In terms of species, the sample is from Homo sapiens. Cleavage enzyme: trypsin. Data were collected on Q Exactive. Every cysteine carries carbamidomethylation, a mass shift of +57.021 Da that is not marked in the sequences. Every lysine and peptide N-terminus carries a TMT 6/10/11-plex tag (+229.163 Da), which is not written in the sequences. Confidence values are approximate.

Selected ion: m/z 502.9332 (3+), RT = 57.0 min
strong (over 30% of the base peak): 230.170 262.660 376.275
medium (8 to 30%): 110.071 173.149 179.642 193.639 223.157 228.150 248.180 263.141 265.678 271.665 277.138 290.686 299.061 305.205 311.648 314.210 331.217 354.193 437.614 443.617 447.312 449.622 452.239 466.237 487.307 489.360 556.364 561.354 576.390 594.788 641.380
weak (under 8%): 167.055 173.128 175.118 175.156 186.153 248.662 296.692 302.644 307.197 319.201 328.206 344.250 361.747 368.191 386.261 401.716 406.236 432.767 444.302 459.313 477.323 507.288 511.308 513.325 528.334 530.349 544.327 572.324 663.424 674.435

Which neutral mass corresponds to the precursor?
The calculation (m/z − 1.00728) × 3 returns 1505.778 Da.

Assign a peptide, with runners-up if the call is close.
RS[Phospho]S[Phospho]LLNAK - fairly confident, 90%; or RS[Phospho]S[Phospho]ILNAK - doubtful, 5%

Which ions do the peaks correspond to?
230.170 → whole tag
376.275 → y1
561.354 → y3
311.648 → b3-98^2
228.150 → b2-98^2
447.312 → y2
193.639 → b1^2
277.138 → b2^2
544.327 → y3-17
674.435 → y4
368.191 → b4-98^2